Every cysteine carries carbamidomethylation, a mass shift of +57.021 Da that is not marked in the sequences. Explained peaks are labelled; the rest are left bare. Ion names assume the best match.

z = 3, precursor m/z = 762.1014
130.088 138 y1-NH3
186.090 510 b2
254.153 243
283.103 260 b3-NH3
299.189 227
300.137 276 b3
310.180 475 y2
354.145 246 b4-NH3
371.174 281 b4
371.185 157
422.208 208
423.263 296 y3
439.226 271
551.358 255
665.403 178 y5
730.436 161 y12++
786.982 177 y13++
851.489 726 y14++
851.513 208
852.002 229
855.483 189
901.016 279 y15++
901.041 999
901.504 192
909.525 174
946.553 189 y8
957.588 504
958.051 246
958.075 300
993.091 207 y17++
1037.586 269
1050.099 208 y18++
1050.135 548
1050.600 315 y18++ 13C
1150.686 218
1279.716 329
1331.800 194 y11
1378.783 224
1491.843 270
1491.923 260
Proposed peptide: GQNALVELQTQRPIALELYK
Probability correct: 90%
Modified residues: none
Molecular formula: C102H170N28O31
Theoretical neutral mass: 2283.2587 Da
Precursor mass error: +10.4 ppm
Matched intensity: 44%
Cleavages seen: 12 of 19
Protein match: HBS1-like protein (HBS1L, Q9Y450)
Location: 638-657
Protein's organism: Homo sapiens
Neutral mass: 2283.282 Da

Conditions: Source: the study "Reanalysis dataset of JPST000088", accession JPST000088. Taxon: Homo sapiens. The proteins were cleaved with trypsin. Data were collected on TripleTOF 5600.